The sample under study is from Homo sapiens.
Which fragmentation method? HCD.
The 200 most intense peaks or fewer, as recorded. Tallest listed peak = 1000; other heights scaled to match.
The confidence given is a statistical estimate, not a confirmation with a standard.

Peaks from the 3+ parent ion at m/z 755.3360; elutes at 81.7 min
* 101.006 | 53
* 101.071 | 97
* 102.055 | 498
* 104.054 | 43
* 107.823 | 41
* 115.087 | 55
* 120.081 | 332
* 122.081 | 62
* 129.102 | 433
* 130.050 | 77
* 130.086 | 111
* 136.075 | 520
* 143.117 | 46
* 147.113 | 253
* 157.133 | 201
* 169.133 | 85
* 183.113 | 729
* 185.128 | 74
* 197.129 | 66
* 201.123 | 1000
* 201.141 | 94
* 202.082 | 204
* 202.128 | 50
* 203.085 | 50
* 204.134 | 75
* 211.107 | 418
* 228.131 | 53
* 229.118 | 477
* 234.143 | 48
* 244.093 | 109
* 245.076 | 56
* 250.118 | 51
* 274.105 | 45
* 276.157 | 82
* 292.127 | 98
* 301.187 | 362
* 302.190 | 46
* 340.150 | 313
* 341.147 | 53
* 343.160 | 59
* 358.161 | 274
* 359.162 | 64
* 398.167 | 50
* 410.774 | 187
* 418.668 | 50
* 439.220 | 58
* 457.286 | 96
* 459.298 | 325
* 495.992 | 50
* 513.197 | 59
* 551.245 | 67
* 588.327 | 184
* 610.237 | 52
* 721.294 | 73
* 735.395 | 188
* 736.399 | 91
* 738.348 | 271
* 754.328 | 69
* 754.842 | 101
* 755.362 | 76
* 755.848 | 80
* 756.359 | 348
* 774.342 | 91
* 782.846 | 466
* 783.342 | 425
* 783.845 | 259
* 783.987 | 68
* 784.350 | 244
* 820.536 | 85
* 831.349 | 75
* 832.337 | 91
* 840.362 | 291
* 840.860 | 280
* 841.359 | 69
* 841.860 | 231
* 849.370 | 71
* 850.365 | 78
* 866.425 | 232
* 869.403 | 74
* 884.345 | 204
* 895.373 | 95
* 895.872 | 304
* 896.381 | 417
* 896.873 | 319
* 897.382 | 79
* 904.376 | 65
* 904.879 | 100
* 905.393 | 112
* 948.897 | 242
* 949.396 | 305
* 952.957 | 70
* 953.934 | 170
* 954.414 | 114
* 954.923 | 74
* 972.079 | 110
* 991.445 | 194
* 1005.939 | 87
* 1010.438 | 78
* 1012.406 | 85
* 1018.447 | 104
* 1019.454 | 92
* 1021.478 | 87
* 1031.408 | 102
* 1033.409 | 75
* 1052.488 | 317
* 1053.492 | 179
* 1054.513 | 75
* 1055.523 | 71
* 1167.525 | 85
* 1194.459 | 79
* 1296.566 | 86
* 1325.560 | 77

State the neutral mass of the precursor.
Computed: 2262.986 Da. Method: (m/z − 1.00728) × 3.

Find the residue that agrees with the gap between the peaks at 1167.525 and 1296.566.
The two peaks differ by 129.041; this matches glutamate (E), residue mass 129.043.

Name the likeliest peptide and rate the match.
1. EVEVQDGPNEDGEMFMRPGK (0.99)

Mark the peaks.
Imm-Q (101.07); a1 (102.06); Imm-M (104.05); Imm-F (120.08); y1-H2O (129.10); y1-NH3 (130.09); y1 (147.11); a2 (201.12); a2 isotope (202.13); y2 (204.13); b2-H2O (211.11); b2 (229.12); int. QD (244.09); int. ED (245.08); y3 (301.19); y3 isotope (302.19); b3-H2O (340.15); int. PNE (341.15); int. VQD (343.16); b3 (358.16); b3 isotope (359.16); int. QDGP (398.17); b4-H2O (439.22); y4 (457.29); y5 (588.33); y6 (735.40); y6 isotope (736.40); y14-NH3 2+ (774.34); y14 2+ (782.85); y14 2+ isotope (783.34); y14 2+ 2nd isotope (783.85); y14 2+ 3rd isotope (784.35); y15-H2O 2+ (831.35); y15 2+ (840.36); y15 2+ isotope (840.86); y15 2+ 2nd isotope (841.36); y16-H2O 2+ (895.37); y16-NH3 2+ (895.87); y16-NH3 2+ isotope (896.38); y17 2+ (953.93); y18 2+ (1018.45); y9 (1052.49); y9 isotope (1053.49); y10 (1167.53); y11 (1296.57)

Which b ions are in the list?
b2 and b3.

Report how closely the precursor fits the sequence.
Using the theoretical m/z of 755.3368, one obtains an error of -1.0 ppm.

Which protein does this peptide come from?
Cytochrome c1, heme protein, mitochondrial (CYC1, P08574), residues 151 to 170.

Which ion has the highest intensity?
m/z 201.123 is a2: the first 2 residues (EV), charge 1+, minus CO.